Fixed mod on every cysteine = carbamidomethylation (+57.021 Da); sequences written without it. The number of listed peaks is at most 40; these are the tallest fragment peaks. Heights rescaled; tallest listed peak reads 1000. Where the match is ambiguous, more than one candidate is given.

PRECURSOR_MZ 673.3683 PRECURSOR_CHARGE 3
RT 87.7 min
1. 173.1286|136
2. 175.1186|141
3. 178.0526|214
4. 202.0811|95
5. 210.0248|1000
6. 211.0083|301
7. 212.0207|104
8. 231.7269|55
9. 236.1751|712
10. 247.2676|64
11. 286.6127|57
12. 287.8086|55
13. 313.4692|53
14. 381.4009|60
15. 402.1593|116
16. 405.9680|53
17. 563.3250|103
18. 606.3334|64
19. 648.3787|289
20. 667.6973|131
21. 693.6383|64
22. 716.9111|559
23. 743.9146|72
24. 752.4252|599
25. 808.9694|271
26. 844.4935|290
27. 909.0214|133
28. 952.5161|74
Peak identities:
- 175.12: y1
- 563.33: y10++
- 648.38: y12++
- 716.91: y13++
- 752.43: y14++
- 808.97: y15++
- 844.49: y16++
- 909.02: y17++
- 952.52: y18++
- 202.08: b2
- 402.16: b4
- 743.91: y14-NH3++
- 667.70: parent-NH3+++
Potential peptides:
1. NSEALAHGLLQTGLRPGQR (confidence 99%)
Mods: none; Chemical formula: C85H144N30O27; Explained intensity: 49%; Backbone bonds with an ion: 9 of 18; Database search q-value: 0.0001; Stretches of unproven order: G8-L9, L10-Q18

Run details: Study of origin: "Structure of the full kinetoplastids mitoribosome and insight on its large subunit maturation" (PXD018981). The study covers Leishmania tarentolae and Trypanosoma cruzi cruzi. Proteolysis was carried out with trypsin. The mass spectrometer was Q Exactive.